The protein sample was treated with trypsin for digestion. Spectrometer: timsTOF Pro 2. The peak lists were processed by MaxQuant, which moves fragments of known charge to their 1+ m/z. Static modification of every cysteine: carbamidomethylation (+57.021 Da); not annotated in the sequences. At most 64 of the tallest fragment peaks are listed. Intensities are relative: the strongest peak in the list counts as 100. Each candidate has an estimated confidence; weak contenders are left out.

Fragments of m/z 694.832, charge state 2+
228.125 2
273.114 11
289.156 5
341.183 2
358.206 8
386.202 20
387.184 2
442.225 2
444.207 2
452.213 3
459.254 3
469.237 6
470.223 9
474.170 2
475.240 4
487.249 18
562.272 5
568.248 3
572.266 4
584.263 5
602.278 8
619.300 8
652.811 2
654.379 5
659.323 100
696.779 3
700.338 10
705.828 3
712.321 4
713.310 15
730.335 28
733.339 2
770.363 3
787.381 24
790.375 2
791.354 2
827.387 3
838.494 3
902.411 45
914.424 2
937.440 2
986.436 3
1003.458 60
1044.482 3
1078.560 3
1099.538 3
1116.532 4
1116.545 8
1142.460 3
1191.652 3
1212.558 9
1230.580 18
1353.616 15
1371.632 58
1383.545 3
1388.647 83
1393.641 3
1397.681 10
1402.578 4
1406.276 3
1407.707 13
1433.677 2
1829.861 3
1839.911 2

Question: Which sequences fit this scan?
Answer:
1) SANLTDQPSWNR (99%)

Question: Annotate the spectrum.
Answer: 273.114 [b3], 289.156 [y2], 358.206 [a4], 386.202 [b4], 444.207 [int NLTD], 459.254 [a5], 469.237 [b5-18], 470.223 [b5-17], 475.240 [y3], 487.249 [b5], 562.272 [y4], 584.263 [b6-18], 602.278 [b6], 659.323 [y5], 712.321 [b7-18], 713.310 [b7-17], 730.335 [b7], 770.363 [y6-17], 787.381 [y6], 827.387 [b8], 902.411 [y7], 914.424 [b9], 986.436 [y8-17], 1003.458 [y8], 1116.545 [y9], 1212.558 [y10-18], 1230.580 [y10], 1388.647 [p]

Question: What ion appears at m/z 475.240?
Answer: The identity of the m/z 475.240 peak is y3: the last 3 residues (WNR), charge 1+.

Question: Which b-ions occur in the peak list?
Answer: b3, b4, b5, b6, b7, b8 and b9.